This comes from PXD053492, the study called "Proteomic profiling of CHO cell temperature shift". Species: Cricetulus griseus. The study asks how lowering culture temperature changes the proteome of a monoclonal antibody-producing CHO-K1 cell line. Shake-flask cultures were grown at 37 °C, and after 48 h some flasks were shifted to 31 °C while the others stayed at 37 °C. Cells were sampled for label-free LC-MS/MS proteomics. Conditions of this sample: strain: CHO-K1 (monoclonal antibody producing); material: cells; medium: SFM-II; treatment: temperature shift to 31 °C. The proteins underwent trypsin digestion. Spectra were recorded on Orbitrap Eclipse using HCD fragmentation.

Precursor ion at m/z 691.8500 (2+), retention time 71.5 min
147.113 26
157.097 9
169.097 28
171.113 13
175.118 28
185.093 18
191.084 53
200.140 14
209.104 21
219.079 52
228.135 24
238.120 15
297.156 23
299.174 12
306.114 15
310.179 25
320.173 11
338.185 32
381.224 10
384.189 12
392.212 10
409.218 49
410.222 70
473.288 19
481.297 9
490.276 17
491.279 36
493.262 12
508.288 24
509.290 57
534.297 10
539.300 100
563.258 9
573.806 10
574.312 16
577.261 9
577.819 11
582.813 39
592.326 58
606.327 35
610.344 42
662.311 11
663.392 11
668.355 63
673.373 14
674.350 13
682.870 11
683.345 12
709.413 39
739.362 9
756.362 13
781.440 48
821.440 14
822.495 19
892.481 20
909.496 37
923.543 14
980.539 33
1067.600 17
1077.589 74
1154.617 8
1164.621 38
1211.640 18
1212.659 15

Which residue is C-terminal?
Lysine, written K.

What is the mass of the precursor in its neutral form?
With 1.00728 as the proton mass, (m/z − 1.00728) × 2 = 1381.685 Da.

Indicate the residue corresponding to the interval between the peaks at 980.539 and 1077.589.
Gap of 97.050 observed, consistent with residue mass 97.053 for proline (P).

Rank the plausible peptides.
{"SMSPAQLGSTIYK": 0.99}

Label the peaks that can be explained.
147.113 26 y1
157.097 9 int(SP-CO)
169.097 28 int(PA)
171.113 13 int(LG)
175.118 28 ?
185.093 18 int(SP)
191.084 53 a2
200.140 14 ?
209.104 21 ?
219.079 52 b2
228.135 24 ?
238.120 15 ?
297.156 23 int(PAQ)
299.174 12 ?
306.114 15 b3
310.179 25 y2
320.173 11 ?
338.185 32 ?
381.224 10 ?
384.189 12 int(SPAQ)
392.212 10 ?
409.218 49 ?
410.222 70 ?
473.288 19 ?
481.297 9 ?
490.276 17 ?
491.279 36 ?
493.262 12 ?
508.288 24 ?
509.290 57 ?
534.297 10 ?
539.300 100 y10++
563.258 9 ?
573.806 10 y11-H2O++
574.312 16 ?
577.261 9 ?
577.819 11 ?
582.813 39 y11++
592.326 58 ?
606.327 35 ?
610.344 42 ?
662.311 11 ?
663.392 11 ?
668.355 63 y6
673.373 14 ?
674.350 13 ?
682.870 11 ?
683.345 12 p-NH3++
709.413 39 ?
739.362 9 ?
756.362 13 ?
781.440 48 y7
821.440 14 ?
822.495 19 ?
892.481 20 y8-NH3
909.496 37 y8
923.543 14 ?
980.539 33 y9
1067.600 17 ?
1077.589 74 y10
1154.617 8 ?
1164.621 38 y11
1211.640 18 ?
1212.659 15 ?